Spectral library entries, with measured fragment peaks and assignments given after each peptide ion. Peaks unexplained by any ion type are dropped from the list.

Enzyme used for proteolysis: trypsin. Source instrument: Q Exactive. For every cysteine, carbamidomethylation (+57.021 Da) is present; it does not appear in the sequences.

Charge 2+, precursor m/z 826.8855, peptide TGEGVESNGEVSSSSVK
<pre>
x=129.103 y=50 y1-H2O
x=147.113 y=34 y1
x=159.077 y=100 b2
x=244.093 y=24 int GEG
x=288.119 y=51 b3
x=345.141 y=48 b4
x=420.246 y=26 y4
x=594.310 y=92 y6
x=993.484 y=41 y10
x=1080.516 y=94 y11
x=1209.558 y=46 y12
x=1210.558 y=51 y12 13C
</pre>
Posterior probability: 99%

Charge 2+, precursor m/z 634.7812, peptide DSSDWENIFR
<pre>
x=88.040 y=8 a1
x=102.056 y=7 imm(E)
x=120.081 y=100 imm(F)
x=158.093 y=5 y1-NH3
x=159.092 y=57 imm(W)
x=175.072 y=75 a2
x=175.119 y=54 y1
x=185.056 y=28 b2-H2O
x=203.066 y=50 b2
x=272.088 y=22 b3-H2O
x=305.161 y=10 y2-NH3
x=322.187 y=36 y2
x=387.115 y=7 b4-H2O
x=405.125 y=6 b4
x=435.272 y=17 y3
x=549.314 y=33 y4
x=660.348 y=6 y5-H2O
x=661.332 y=5 y5-NH3
x=678.358 y=73 y5
x=864.436 y=58 y6
x=979.462 y=27 y7
x=1066.493 y=20 y8
</pre>
Posterior probability: 99%

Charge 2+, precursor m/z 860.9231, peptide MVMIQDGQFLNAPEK
<pre>
x=120.081 y=9 imm(F)
x=129.102 y=14 y1-H2O
x=130.086 y=7 y1-NH3
x=147.113 y=11 y1
x=169.097 y=2 int AP
x=199.108 y=3 int PE-CO
x=203.121 y=73 a2
x=217.137 y=35 int MI-CO
x=227.103 y=10 int PE
x=231.116 y=100 b2
x=242.150 y=10 int IQ
x=244.093 y=4 int QD
x=245.132 y=14 int MI
x=258.144 y=9 y2-H2O
x=276.156 y=4 y2
x=298.139 y=3 int APE
x=301.114 y=3 int QDG
x=344.199 y=2 int VMI
x=355.197 y=2 y3-H2O
x=362.157 y=48 b3
x=373.191 y=8 int MIQ
x=373.208 y=46 y3
x=444.245 y=19 y4
x=447.246 y=2 a4
x=475.241 y=5 b4
x=558.288 y=20 y5
x=671.372 y=9 y6
x=818.441 y=13 y7
x=1003.521 y=22 y9
x=1101.520 y=3 y10-NH3
x=1118.547 y=26 y10
x=1229.578 y=10 y11-NH3
x=1246.606 y=16 y11
x=1359.688 y=8 y12
</pre>
Posterior probability: 99%

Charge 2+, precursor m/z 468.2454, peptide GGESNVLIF
<pre>
x=72.082 y=13 imm(V)
x=84.045 y=3 imm(E-H2O)
x=86.097 y=100 imm(L/I)
x=87.056 y=3 a2
x=102.055 y=3 imm(E)
x=115.051 y=2 b2
x=120.081 y=55 imm(F)
x=166.086 y=49 y1
x=187.072 y=3 int GE
x=199.181 y=5 int LI-CO
x=202.082 y=3 int SN
x=213.160 y=1 int VL
x=214.119 y=1 int NV
x=227.176 y=2 int LI
x=244.093 y=3 b3
x=279.170 y=6 y2
x=301.150 y=4 int SNV
x=414.234 y=1 int SNVL
x=428.141 y=2 b5-NH3
x=445.167 y=1 b5
x=527.211 y=5 b6-NH3
x=544.237 y=5 b6
x=629.327 y=1 a7
x=640.293 y=2 b7-NH3
x=657.320 y=3 b7
</pre>
Posterior probability: 99%

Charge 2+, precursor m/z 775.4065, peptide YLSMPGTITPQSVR
<pre>
x=136.076 y=76 imm(Y)
x=155.082 y=6 int PG
x=173.129 y=6 int LS-CO
x=175.119 y=13 y1
x=197.129 y=8 int TI-H2O
x=201.124 y=7 int LS
x=215.139 y=6 int TI
x=238.119 y=3 int PGT-H2O
x=249.160 y=32 a2
x=256.129 y=6 int PGT
x=277.155 y=33 b2
x=346.176 y=39 b3-H2O
x=364.187 y=41 b3
x=369.214 y=3 int PGTI
x=586.331 y=19 y5
x=687.379 y=14 y6
x=800.462 y=5 y7
x=901.511 y=3 y8
x=958.531 y=10 y9
x=1055.586 y=100 y10
x=1186.627 y=3 y11
x=1273.660 y=11 y12
</pre>
Posterior probability: 99%